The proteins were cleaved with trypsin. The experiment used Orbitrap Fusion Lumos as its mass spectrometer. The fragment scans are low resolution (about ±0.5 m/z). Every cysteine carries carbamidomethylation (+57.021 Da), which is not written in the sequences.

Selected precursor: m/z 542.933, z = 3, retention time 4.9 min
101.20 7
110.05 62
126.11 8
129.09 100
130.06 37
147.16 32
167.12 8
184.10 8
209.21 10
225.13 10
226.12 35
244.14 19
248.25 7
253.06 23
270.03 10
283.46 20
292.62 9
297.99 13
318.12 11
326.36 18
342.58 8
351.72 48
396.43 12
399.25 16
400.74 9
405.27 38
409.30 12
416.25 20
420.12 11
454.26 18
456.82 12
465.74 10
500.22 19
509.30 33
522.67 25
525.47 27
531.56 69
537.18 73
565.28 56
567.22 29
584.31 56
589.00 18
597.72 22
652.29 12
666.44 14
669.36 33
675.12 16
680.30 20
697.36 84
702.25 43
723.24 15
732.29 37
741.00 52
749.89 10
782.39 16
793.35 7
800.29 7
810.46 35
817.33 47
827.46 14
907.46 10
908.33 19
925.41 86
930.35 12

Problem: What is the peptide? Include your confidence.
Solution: QMRPAILDHCSGNK (almost certain)

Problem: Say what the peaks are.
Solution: 147.16 [y1]; 318.12 [y3]; 405.27 [y4]; 565.28 [y5]; 702.25 [y6]; 351.72 [y6++]; 817.33 [y7]; 409.30 [y7++]; 930.35 [y8]; 465.74 [y8++]; 749.89 [y13++]; 416.25 [b3]; 584.31 [b5]; 292.62 [b5++]; 697.36 [b6]; 810.46 [b7]; 925.41 [b8]; 531.56 [b9++]; 741.00 [b13++]; 129.09 [y1-H2O]; 244.14 [y2-NH3]; 800.29 [y7-NH3]; 248.25 [b4-H2O++]; 793.35 [b7-NH3]; 907.46 [b8-H2O]; 454.26 [b8-H2O++]; 101.20 [a1]; 456.82 [y8-H2O++ or y12+++]; 537.18 [prec-H2O+++]; 110.05 [immonium H]

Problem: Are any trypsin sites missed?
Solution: Missed sites: 0.

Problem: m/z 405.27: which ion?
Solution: For m/z 405.27, the assignment is y4: the last 4 residues (SGNK), charge 1+.

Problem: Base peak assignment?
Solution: m/z 129.09 = y1-H2O; the last residue (K), charge 1+ after loss of water.

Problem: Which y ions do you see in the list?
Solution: y1, y3, y4, y5, y6, y7, y8 and y13.